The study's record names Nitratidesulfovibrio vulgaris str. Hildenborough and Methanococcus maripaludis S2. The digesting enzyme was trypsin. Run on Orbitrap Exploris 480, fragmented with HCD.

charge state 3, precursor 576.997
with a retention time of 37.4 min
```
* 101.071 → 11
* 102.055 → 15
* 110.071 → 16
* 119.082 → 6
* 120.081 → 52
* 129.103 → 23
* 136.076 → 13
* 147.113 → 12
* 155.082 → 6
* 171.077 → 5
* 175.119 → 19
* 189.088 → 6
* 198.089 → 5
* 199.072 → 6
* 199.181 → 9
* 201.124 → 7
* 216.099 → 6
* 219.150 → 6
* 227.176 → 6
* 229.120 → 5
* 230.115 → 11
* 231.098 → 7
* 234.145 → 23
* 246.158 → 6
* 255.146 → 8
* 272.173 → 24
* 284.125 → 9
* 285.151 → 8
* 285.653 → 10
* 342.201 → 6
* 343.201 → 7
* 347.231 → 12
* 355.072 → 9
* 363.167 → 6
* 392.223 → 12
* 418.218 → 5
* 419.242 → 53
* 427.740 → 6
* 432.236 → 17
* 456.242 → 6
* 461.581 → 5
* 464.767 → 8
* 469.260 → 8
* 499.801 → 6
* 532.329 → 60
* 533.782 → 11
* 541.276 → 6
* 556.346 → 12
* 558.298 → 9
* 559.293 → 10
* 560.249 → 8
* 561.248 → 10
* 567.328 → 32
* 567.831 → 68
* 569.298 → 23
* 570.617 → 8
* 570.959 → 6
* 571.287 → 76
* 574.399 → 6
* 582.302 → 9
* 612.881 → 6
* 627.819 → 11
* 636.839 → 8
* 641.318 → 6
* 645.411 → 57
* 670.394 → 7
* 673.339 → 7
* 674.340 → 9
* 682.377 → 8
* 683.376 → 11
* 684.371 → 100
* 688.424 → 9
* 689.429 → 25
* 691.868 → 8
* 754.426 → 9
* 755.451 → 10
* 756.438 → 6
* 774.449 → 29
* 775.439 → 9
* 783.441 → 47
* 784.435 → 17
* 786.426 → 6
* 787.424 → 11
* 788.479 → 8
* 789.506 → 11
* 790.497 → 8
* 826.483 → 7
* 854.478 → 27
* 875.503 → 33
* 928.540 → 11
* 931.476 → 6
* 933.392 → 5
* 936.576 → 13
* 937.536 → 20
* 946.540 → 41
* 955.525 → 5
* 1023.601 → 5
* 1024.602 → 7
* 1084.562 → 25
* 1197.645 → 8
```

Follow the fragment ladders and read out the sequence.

The neutral mass is 1727.969 Da for the 3+ precursor at m/z 576.997.

From the C-terminus, the y series, with water plus one proton (19.018) as its origin:
y1 175.119: +156.101 = R
y2 272.173: +97.054 = P
y3 419.242: +147.069 = F
y4 532.329: +113.087 = L/I
y5 645.411: +113.082 = L/I
y6 774.449: +129.038 = E
y7 875.503: +101.054 = T
y8 946.540: +71.037 = A
The gap from the last y ion to the whole peptide (MH+) is 782.44, which corresponds to residues left unassigned

b series, N-terminal end first, starting from the mass of a proton (1.007):
b? 571.287: +570.280 = residues left unassigned
b? 684.371: +113.084 = L/I
b? 783.441: +99.070 = V
b? 854.478: +71.037 = A
b? 955.525: +101.047 = T
b? 1084.562: +129.037 = E
b? 1197.645: +113.083 = L/I

These steps get as far as [gap 570.280]LVATELLFPR, leaving the gaps open. Each L may be isoleucine.

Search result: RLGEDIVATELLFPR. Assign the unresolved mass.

570.280: RLGED, 570.276 by calculation
Whole peptide: calculated 1727.957 Da, measured 1727.969.

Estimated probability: 0.99
Identified fragments: 684.371 is b6; 571.287 is b5; 532.329 is y4; 645.411 is y5; 419.242 is y3; 120.081 is Imm-F; 783.441 is b7; 946.540 is y8; 875.503 is y7; 774.449 is y6; 854.478 is b8; 1084.562 is b10; 272.173 is y2; 175.119 is y1; 102.055 is Imm-E; 392.223 is b7++; 533.782 is b10-H2O++; 199.181 is internal LL-CO; 255.146 is y2-NH3; 464.767 is y8-H2O++; 1197.645 is b11; 469.260 is b9-H2O++; 231.098 is internal TE; 201.124 is internal DI-CO; 826.483 is a8; 227.176 is internal LL; 756.438 is y6-H2O; 427.740 is b8++; 955.525 is b9; 229.120 is internal DI